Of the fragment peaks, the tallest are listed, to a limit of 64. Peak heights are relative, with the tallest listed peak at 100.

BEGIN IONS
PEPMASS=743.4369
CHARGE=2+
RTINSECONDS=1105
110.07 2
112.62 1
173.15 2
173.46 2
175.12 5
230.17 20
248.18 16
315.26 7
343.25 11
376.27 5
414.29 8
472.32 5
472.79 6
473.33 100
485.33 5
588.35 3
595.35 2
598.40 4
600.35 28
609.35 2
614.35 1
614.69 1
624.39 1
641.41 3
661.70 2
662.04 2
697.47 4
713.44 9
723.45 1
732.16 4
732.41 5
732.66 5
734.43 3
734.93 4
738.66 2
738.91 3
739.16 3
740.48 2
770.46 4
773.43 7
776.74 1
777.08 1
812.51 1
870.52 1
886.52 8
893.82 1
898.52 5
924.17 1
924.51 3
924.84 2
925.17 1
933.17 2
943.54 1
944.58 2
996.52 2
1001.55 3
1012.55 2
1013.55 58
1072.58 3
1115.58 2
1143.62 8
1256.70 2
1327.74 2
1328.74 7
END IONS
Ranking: {"(+229.16)-IAADIGQDPK(+229.16)": 0.99}
Modifications: a TMT 6/10/11-plex tag on the N-terminus and a TMT 6/10/11-plex tag on K10; Formula: C60[13C]8H114N14[15N]2O20; Mass error: -0.8 ppm; Cleavages seen: 9 of 9; Protein: ubiquitinyl hydrolase 1 (CTHT_0061210, G0SF90); Protein positions: 669-678; Residues the ladder does not order: none
Assigned peaks: 376.27 -> y1, 473.33 -> y2, 588.35 -> y3, 773.43 -> y5, 886.52 -> y6, 1001.55 -> y7, 1072.58 -> y8, 1143.62 -> y9, 343.25 -> b1, 414.29 -> b2, 485.33 -> b3, 600.35 -> b4, 713.44 -> b5, 770.46 -> b6, 898.52 -> b7, 1013.55 -> b8, 996.52 -> b8-NH3, 315.26 -> a1, 870.52 -> a7, 734.43 -> precursor-H2O^2, 734.93 -> precursor-NH3^2, 230.17 -> cleaved tag

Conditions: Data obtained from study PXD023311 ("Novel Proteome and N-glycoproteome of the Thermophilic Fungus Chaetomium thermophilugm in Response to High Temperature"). Source organism: Thermochaetoides thermophila. Recorded for this sample: strain: CGMCC 3.17990; material: mycelium; medium: CCM medium; time: 3 days growth; temperature: 30, 50 and 55 °C mixed in one TMT set; fraction: 13. Protease used: trypsin. MS instrument: Q Exactive Plus | fragmentation: HCD.